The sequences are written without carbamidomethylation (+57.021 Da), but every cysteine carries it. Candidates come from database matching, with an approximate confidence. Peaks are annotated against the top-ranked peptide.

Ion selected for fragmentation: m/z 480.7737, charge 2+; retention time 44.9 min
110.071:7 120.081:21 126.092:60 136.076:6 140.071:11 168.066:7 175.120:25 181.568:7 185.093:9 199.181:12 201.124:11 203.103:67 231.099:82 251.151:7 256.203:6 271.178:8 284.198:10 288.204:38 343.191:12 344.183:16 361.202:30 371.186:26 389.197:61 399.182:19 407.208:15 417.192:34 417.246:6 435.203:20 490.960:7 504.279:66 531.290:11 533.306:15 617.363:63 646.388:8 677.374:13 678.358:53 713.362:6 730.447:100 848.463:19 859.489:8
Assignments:
175.120	y1 +R
288.204	y2 +L
417.246	y3 +E
504.279	y4 +S
617.363	y5 +I
730.447	y6 +L
859.489	y7 +E
231.099	b2 +TE
344.183	b3 +L
271.178	y2-NH3
203.103	a2
201.124	internal IS
Interpretation: TELISELR
How sure: 0.99
Theoretical neutral mass: 959.5288 Da
Error: +4.2 ppm
Cleavages seen: 7 of 7
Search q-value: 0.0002
Protein: Conserved oligomeric Golgi complex subunit 3 (COG3, P40094)
Residues: 668-675
Precursor neutral mass: 959.533 Da

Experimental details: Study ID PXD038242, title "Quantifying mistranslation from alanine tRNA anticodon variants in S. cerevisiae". The sample was obtained from Saccharomyces cerevisiae. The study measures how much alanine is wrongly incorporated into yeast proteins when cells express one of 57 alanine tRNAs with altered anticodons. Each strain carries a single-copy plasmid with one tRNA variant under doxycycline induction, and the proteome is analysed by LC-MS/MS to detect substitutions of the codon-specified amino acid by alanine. Recorded for this sample: material: cells; medium: medium lacking leucine and uracil. Digested with trypsin. Spectra were recorded on Orbitrap Eclipse using HCD fragmentation.